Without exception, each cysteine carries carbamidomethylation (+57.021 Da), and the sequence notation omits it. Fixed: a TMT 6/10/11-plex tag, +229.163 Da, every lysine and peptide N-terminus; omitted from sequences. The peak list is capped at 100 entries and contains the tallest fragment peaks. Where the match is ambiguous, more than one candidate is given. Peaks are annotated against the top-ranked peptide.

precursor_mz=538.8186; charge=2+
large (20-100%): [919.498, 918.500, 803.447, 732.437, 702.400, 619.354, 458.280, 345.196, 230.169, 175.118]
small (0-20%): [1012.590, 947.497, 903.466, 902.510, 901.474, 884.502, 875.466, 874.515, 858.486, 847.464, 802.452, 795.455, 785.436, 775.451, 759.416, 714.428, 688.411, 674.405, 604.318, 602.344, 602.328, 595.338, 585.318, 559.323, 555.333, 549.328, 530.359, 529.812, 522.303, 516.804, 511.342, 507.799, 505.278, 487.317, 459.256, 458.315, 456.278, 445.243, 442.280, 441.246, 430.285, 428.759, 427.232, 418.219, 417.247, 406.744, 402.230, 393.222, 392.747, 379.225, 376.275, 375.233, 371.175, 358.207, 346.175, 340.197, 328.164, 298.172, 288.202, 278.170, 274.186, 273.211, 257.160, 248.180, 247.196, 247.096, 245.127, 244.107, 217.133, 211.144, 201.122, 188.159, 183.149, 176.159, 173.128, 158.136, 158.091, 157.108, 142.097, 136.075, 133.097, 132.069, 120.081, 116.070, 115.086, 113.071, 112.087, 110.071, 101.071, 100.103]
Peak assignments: 175.118 y1, 274.186 y2, 375.233 y3, 522.303 y4, 619.354 y5, 732.437 y6, 345.196 b1, 458.280 b2, 555.333 b3, 702.400 b4, 803.447 b5, 902.510 b6, 157.108 y1-H2O, 158.091 y1-NH3, 257.160 y2-NH3, 358.207 y3-NH3, 505.278 y4-NH3, 602.328 y5-NH3, 714.428 y6-H2O, 785.436 b5-H2O, 884.502 b6-H2O, 430.285 a2, 674.405 a4, 775.451 a5, 874.515 a6, 529.812 p-H2O++, 173.128 internal TV-CO, 183.149 internal LP-CO, 201.122 internal TV, 211.144 internal LP, 217.133 internal PF-CO, 245.127 internal PF, 328.164 internal PFT-H2O, 346.175 internal PFT, 445.243 internal PFTV, 459.256 internal LPFT, 112.087 imm. R-NH3, 120.081 imm. F, 230.169 intact tag
Putative IDs:
1. DLPFTVR (99%)
Elemental formula: C47[13C]4H82N11[15N]O13 | Precursor error: -0.2 ppm | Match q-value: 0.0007 | Order not shown by the fragments: none

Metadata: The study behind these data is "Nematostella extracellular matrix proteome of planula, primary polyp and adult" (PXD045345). The sample was taken from Nematostella vectensis. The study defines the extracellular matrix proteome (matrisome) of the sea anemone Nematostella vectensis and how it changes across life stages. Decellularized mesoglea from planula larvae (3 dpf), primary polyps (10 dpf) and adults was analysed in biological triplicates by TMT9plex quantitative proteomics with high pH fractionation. The sample: material: decellularized mesoglea (extracellular matrix). Enzymatic digestion was performed using trypsin. The peptides were measured on Q Exactive.